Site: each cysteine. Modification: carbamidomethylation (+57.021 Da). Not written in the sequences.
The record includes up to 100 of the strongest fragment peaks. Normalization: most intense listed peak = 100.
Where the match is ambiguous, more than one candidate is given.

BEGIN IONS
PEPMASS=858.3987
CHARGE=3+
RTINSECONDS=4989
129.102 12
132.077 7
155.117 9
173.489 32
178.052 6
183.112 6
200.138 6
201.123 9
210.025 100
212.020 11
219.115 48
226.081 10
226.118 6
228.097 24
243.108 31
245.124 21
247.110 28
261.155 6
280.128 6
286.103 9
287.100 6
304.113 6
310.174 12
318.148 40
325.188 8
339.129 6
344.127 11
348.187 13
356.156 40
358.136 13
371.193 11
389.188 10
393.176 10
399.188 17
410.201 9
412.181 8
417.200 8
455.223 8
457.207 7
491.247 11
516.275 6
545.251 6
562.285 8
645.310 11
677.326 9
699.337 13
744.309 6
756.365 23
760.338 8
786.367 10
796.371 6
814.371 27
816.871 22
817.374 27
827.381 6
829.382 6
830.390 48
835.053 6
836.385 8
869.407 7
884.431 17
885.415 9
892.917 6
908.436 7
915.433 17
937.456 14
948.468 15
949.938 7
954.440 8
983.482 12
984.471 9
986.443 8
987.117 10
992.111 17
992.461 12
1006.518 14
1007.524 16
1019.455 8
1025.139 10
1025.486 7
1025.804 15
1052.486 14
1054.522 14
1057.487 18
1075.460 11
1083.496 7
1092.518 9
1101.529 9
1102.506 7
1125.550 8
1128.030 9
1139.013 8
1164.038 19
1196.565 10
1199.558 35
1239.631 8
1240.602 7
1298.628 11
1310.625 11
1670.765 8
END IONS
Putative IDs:
#1 M[+15.9949]VAAATNNLCEAAN[+0.9840]AAVQGHASQEK | fairly high, 85%
#2 M[+15.9949]VAAATNN[+0.9840]LCEAANAAVQGHASQEK | very low, 10%
The peaks do not settle the modification site.
Chemical formula: C103H169N33O40S2
Monoisotopic mass: 2572.1646 Da
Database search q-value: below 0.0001
Protein match: Talin-1 (Tln1, P26039)
Residues: 2399-2423
Measured neutral mass: 2572.174 Da
Fragment assignments (best match): 491.247: y4, 562.285: y5, 699.337: y6, 756.365: y7, 884.431: y8, 983.482: y9, 1054.522: y10, 1125.550: y11, 1240.602: y12, 836.385: y16++, 892.917: y17++, 949.938: y18++, 1057.487: y20++, 1164.038: y23++, 247.110: b2, 318.148: b3, 389.188: b4, 129.102: y1-H2O, 545.251: y5-NH3, 827.381: y16-H2O++, 183.112: b2-CH4SO, 325.188: b4-CH4SO, 885.415: b9-NH3, 219.115: a2

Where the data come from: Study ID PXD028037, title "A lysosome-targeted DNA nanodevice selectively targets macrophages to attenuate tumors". The origin of the sample is Mus musculus. The study asks why tumor-associated macrophages cross-present antigens poorly, linking this to hyperactive lysosomal cysteine protease activity, and tests a lysosome-targeted DNA nanodevice (E64-DNA) that inhibits these proteases in mouse tumor models. Proteomics compared whole-cell lysates of M1 and M2 bone marrow-derived macrophages and sorted M1-like and M2-like tumor-associated macrophages. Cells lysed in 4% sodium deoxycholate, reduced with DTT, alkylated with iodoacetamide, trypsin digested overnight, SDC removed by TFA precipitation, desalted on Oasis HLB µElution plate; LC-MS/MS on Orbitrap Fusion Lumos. The enzyme used for digestion was trypsin. Measured on Orbitrap Fusion Lumos (HCD).